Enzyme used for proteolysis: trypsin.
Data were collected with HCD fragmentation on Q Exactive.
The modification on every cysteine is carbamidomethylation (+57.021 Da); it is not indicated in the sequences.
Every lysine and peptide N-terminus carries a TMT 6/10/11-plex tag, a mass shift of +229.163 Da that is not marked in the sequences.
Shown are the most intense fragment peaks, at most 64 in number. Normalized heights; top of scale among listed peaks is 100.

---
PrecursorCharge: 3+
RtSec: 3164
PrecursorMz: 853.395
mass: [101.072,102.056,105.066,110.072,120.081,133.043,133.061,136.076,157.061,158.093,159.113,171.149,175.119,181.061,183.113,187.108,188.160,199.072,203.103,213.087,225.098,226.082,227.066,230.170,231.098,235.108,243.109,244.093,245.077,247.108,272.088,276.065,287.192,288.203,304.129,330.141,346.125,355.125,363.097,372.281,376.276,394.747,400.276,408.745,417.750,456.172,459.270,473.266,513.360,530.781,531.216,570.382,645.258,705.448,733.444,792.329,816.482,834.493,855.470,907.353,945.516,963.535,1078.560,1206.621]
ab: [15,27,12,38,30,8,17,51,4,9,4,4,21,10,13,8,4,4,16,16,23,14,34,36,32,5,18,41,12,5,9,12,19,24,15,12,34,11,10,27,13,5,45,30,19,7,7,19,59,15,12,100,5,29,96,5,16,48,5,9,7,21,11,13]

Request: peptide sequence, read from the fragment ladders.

The neutral mass is 2557.163 Da for the 3+ precursor at m/z 853.395.

y series, C-terminal end first, starting from the mass of water plus a proton (19.018):
y2 243.109: +224.091 = a gap (could be H + S, in either order)
y3 330.141: +87.032 = S
y5 531.216: +201.075 = a gap (could be N + S, in either order)
y6 645.258: +114.042 = N
y7 792.329: +147.071 = F
y8 907.353: +115.024 = D
How far from the last y ion to MH+? 1650.82 = a stretch of undetermined residues

b ladder from the N-terminus, baseline proton = 1.007:
b1 287.192: +286.185 = G with the terminal +229.16
b2 400.276: +113.084 = L/I
b3 513.360: +113.084 = L/I
b4 570.382: +57.022 = G
b5 733.444: +163.062 = Y
b6 834.493: +101.049 = T
b7 963.535: +129.042 = E
b8 1078.560: +115.025 = D
b9 1206.621: +128.061 = Q

b 1206.621 plus y 907.353 differs from the neutral mass plus two protons by 445.20 = a stretch of undetermined residues

Sequence with mass gaps: GLLGYTEDQ[445.20]DFN[201.075]S[224.091]. Any L could be I.

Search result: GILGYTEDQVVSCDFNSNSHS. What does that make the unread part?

445.20 Da is VVSC(cam), whose residues add up to 445.200.
201.075 Da is SN, whose residues add up to 201.075.
224.091 Da is HS, whose residues add up to 224.091.
Whole peptide: calculated 2557.159 Da, measured 2557.163.

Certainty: 0.99
Fragment ions: 570.38 = b4; 733.44 = b5; 513.36 = b3; 136.08 = immonium Y; 834.49 = b6; 400.28 = b2; 244.09 = internal DQ; 110.07 = immonium H; 230.17 = tag ion; 346.13 = internal TED; 227.07 = internal ED-H2O; 231.10 = internal TE; 120.08 = immonium F; 705.45 = a5; 102.06 = immonium E; 372.28 = a2; 225.10 = y2-H2O; 963.54 = b7; 287.19 = b1; 243.11 = y2; 213.09 = internal TE-H2O; 816.48 = b6-H2O; 203.10 = internal TE-CO; 101.07 = immonium Q; 1206.62 = b9; 276.07 = internal CD; 245.08 = internal ED; 531.22 = y5; 330.14 = y3; 1078.56 = b8; 363.10 = internal SCD; 907.35 = y8; 133.04 = immonium C(cam); 187.11 = internal VS; 945.52 = b7-H2O; 645.26 = y6; 792.33 = y7; 159.11 = internal VS-CO